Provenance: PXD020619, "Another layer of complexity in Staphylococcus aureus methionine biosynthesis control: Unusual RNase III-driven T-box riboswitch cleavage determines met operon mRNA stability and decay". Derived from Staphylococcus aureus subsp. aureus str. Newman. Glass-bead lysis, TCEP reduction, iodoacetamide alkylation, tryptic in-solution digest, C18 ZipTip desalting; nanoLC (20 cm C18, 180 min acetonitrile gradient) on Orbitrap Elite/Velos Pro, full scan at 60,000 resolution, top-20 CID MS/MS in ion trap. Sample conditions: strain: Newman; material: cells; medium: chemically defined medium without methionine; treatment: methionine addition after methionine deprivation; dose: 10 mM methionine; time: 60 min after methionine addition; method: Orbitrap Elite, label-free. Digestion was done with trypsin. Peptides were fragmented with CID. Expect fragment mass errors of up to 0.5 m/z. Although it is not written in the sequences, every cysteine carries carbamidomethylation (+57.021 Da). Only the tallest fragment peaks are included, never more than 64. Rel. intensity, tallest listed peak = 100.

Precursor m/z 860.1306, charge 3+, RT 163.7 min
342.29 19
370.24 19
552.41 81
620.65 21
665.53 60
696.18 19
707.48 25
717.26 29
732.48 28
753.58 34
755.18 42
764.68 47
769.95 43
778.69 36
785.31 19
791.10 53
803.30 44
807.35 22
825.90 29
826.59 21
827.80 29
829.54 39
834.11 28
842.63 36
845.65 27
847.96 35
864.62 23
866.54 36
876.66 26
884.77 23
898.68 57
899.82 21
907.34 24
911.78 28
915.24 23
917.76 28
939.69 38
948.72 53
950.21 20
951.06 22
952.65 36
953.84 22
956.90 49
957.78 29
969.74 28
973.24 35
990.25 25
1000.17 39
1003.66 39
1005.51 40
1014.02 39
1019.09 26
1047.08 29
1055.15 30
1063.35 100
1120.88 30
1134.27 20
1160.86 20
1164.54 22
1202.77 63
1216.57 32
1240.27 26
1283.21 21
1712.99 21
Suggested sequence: KQLVDEIAEVLSNSVSTVIVDYR selected as M+1 - strong, 90%
Monoisotopic mass: 2576.3697 Da; Matched intensity: 33%; Backbone bonds with an ion: 10 of 22; Neutral mass: 2577.370 Da (M+1 peak); Stretches of unproven order: K1-L3, D5-I7, A8-V15, Y22-R23
Peak identities:
y4 552.41
y5 +I 665.53
y6 +V 764.68
y8 +ST 952.65
y16²⁺ 876.66
y19²⁺ +DEI 1055.15
b3 +KQL 370.24
b7 826.59
b16 1712.99
b18²⁺ +TV 956.90
b19²⁺ +I 1014.02
b20²⁺ +V 1063.35
b21²⁺ +D 1120.88
b14-H2O²⁺ 755.18
b17-H2O²⁺ 898.68
a3 342.29
y8 M+1 953.84